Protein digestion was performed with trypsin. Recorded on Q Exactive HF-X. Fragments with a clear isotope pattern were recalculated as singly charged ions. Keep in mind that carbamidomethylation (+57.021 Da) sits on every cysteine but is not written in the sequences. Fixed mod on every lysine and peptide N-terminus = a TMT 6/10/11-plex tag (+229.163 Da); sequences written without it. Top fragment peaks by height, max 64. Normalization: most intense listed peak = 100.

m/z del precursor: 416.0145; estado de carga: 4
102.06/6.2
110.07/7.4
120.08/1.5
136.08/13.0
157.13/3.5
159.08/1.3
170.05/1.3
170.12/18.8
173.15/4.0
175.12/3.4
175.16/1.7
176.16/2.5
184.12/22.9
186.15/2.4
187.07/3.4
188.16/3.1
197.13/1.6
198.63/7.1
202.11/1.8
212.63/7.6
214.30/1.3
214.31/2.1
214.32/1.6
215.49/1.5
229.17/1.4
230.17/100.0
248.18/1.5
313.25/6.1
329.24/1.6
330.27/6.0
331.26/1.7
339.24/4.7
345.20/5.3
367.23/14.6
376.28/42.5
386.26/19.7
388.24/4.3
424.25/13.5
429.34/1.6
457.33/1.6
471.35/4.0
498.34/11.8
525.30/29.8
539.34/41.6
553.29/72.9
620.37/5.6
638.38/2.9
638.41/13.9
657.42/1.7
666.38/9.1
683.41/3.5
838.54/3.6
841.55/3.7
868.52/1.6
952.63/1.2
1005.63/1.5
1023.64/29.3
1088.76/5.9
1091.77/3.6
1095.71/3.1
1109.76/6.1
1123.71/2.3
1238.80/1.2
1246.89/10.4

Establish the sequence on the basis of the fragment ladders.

A precursor at m/z 416.0145 with charge 4+ means a neutral mass of 1660.029 Da.

y ladder, starting at 19.018 for water plus a proton, read from the C-terminus:
y1 376.28: +357.26 = K(+229.16)
y2 539.34: +163.06 = Y
y3 638.41: +99.07 = V
Delta (MH+ - last y): 1022.63 = an unassigned stretch

b series, N-terminal end first, starting from the mass of a proton (1.007):
b1 367.23: +366.22 = H with the terminal +229.16
b2 424.25: +57.02 = G
b3 553.29: +129.04 = E
b4 666.38: +113.09 = L/I
b5 1023.64: +357.26 = K(+229.16)
Delta (MH+ - H2O - last b): 619.39 = an unassigned stretch

Peptide match HGELKVYK; calc. mass 1660.028 Da. The mass differences alone cannot distinguish L from I.

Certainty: 99%
Peak identities:
immonium E	102.06
immonium H	110.07
immonium Y	136.08
internal GE-CO	159.08
b1++	184.12
internal GE	187.07
b2++	212.63
cleaved tag	230.17
a1	339.24
b1	367.23
y1	376.28
b2	424.25
internal KV-CO	429.34
internal KV	457.33
internal LK	471.35
y4++	498.34
a3	525.30
y2	539.34
b3	553.29
a4	638.38
y3	638.41
internal GELK	657.42
b4	666.38
b5-H2O	1005.63
b5	1023.64